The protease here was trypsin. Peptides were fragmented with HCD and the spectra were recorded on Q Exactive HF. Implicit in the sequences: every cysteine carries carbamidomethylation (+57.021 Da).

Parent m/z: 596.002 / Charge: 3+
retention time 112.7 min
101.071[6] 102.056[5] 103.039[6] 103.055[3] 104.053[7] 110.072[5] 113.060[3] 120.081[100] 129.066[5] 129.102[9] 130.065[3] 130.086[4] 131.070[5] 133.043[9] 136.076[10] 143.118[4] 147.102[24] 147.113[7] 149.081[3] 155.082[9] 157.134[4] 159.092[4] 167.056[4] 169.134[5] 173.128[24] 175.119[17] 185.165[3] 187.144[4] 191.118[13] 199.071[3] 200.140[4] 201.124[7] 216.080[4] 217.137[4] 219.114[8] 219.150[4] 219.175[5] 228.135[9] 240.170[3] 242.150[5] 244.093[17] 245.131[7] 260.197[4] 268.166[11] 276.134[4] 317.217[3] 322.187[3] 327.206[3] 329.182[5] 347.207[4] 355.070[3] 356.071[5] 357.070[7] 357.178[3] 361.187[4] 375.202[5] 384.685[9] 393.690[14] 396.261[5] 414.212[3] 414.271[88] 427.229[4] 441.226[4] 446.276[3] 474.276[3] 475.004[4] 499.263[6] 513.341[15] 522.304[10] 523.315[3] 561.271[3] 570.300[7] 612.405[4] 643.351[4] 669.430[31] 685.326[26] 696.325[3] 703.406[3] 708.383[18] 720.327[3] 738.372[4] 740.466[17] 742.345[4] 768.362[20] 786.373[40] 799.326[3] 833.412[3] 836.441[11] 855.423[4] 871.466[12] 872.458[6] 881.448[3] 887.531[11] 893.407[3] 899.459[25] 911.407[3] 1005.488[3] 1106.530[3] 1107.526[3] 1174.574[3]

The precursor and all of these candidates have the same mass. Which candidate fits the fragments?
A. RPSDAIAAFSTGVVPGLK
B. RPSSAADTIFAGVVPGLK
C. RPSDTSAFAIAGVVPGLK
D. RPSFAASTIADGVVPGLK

The answer is RPSSAADTIFAGVVPGLK, option B.

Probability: 99%
Peak assignments:
- 120.081: imm(F)
- 414.271: y4
- 786.373: b8
- 669.430: y7
- 685.326: b7
- 899.459: b9
- 768.362: b8-H2O
- 740.466: y8
- 513.341: y5
- 393.690: b8(2+)
- 191.118: internal FA-CO
- 871.466: a9
- 887.531: y9
- 268.166: internal PGL
- 155.082: internal PG
- 384.685: b8-H2O(2+)
- 129.102: y1-H2O
- 228.135: internal AGV
- 219.114: internal FA
- 570.300: b6
- 147.113: y1
- 101.071: internal AG-CO
- 499.263: b5
- 375.202: internal FAGV
- 129.066: internal AG
- 396.261: y4-H2O
- 260.197: y2
- 276.134: internal FAG
- 130.086: y1-NH3
- 612.405: y6
- 441.226: b9-H2O(2+)
- 317.217: y3
- 881.448: b9-H2O
- 1174.574: b12